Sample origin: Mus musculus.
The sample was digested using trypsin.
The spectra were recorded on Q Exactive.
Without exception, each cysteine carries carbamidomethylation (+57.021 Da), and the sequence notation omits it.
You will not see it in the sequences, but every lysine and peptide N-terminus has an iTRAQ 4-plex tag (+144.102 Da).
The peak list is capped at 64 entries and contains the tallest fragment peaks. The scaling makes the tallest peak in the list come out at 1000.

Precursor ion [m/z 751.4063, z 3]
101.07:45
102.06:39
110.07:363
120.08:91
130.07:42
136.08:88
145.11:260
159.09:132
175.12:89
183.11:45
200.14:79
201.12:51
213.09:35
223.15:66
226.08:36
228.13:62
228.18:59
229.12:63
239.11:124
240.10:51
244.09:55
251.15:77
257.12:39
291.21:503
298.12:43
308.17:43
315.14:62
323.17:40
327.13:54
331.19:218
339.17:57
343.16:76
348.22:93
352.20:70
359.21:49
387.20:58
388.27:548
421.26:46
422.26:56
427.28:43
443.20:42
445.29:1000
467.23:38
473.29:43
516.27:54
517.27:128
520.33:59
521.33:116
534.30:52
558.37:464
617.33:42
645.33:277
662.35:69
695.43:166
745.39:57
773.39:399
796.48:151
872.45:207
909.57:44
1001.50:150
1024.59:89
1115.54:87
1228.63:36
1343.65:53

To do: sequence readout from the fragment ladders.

The 3+ precursor at m/z 751.4063 corresponds to a neutral mass of 2251.197 Da.

From the C-terminus, the y series, with water plus one proton (19.018) as its origin:
y1 291.21: +272.19 = K(+144.10)
y2 388.27: +97.06 = P
y3 445.29: +57.02 = G
y4 558.37: +113.08 = L/I
y5 695.43: +137.06 = H
y6 796.48: +101.05 = T
y7 909.57: +113.09 = L/I
y8 1024.59: +115.02 = D
Subtract the last y ion from the whole peptide (MH+): 1227.61 = a gap, not read here

Start at 1.007 (a proton) and follow the b series from the N-terminus:
b1 331.19: +330.18 = W with the terminal +144.10
b2 517.27: +186.08 = W
b3 645.33: +128.06 = Q
b4 773.39: +128.06 = Q
b5 872.45: +99.06 = V
b6 1001.50: +129.05 = E
b7 1115.54: +114.04 = N
b8 1228.63: +113.09 = L/I
b9 1343.65: +115.02 = D

The matched sequence, WWQQVENIDITHLGPK, has a theoretical mass of 2251.199 Da. Note that the steps do not separate L from I.

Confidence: 99%
Fragment matches:
291.21  y1
388.27  y2
445.29  y3
558.37  y4
695.43  y5
348.22  y5(2+)
796.48  y6
909.57  y7
1024.59  y8
331.19  b1
517.27  b2
645.33  b3
773.39  b4
872.45  b5
1001.50  b6
1115.54  b7
1228.63  b8
1343.65  b9
427.28  y3-H2O
617.33  a3
745.39  a4
200.14  int(QV-CO)
201.12  int(VE-CO)
223.15  int(HL-CO)
226.08  int(EN-H2O)
228.13  int(QV)
229.12  int(VE)
239.11  int(TH)
244.09  int(EN)
251.15  int(HL)
257.12  int(QQ)
308.17  int(HLG)
315.14  int(WQ)
343.16  int(VEN)
352.20  int(ITH)
443.20  int(WQQ)
467.23  int(DITH)
101.07  immonium Q
102.06  immonium E
110.07  immonium H
159.09  immonium W
145.11  tag ion